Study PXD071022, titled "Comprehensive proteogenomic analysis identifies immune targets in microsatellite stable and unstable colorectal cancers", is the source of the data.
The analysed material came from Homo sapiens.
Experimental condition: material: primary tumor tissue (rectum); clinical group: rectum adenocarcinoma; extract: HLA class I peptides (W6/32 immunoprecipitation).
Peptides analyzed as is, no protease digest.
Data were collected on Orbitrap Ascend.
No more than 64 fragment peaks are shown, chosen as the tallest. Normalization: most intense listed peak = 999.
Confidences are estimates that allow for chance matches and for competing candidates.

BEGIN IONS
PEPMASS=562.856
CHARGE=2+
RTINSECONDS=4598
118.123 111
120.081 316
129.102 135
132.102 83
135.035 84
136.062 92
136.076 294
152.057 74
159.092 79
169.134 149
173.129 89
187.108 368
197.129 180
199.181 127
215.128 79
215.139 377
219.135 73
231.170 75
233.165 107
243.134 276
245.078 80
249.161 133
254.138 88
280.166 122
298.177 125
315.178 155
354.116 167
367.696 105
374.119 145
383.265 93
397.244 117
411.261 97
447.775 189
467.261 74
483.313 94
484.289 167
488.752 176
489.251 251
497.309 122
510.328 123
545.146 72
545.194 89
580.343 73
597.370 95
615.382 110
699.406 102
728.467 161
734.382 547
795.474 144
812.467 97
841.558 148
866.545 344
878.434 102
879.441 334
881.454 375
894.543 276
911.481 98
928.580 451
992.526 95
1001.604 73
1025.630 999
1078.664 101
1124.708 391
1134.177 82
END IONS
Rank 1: VPSLIKQQVL
Estimated confidence: high
Not ruled out: none
Theoretical neutral mass: 1123.6965 Da
Share of listed intensity explained: 40%
Cleavages seen: 7 of 9
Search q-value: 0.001
Protein: Scavenger receptor class B member 1 (SCARB1, Q8WTV0)
Species: Homo sapiens
Neutral mass: 1123.697 Da
Order not shown by the fragments: K6-Q8
Fragment annotation: 132.102: y1+ | 169.134: a2+ | 197.129: b2+ | 231.170: y2+ | 280.166: internal PSL-H2O | 298.177: internal PSL | 397.244: b4+ | 411.261: internal PSLI | 447.775: b8++ | 484.289: internal KQQV | 497.309: b9++ | 510.328: b5+ | 615.382: y5+ | 728.467: y6+ | 841.558: y7+ | 866.545: a8+ | 894.543: b8+ | 928.580: y8+ | 1025.630: y9+ | 1124.708: prec+